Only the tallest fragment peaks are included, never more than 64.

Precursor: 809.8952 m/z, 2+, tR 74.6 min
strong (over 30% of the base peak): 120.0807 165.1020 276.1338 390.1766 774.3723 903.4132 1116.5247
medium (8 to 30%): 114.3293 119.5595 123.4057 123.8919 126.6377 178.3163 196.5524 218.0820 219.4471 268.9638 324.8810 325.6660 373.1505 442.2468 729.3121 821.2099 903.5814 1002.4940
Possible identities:
1. FQNINVENIEENR - 99%
Elemental formula: C68H107N21O25
Theoretical neutral mass: 1617.7747 Da
Precursor mass error: +0.7 ppm
Protein: Fructose-bisphosphate aldolase B (aldob, P53447)
Location: 44-56
Assignments: 774.3723 (y6), 903.4132 (y7), 1116.5247 (y9), 276.1338 (b2), 390.1766 (b3), 373.1505 (b3-NH3), 120.0807 (F immonium)

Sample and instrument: The specimen is from Sparus aurata. Experimental condition: material: liver; trial: net handling; time: 45 days. Digestion enzyme: trypsin. The mass spectrometer used for acquisition was Q Exactive.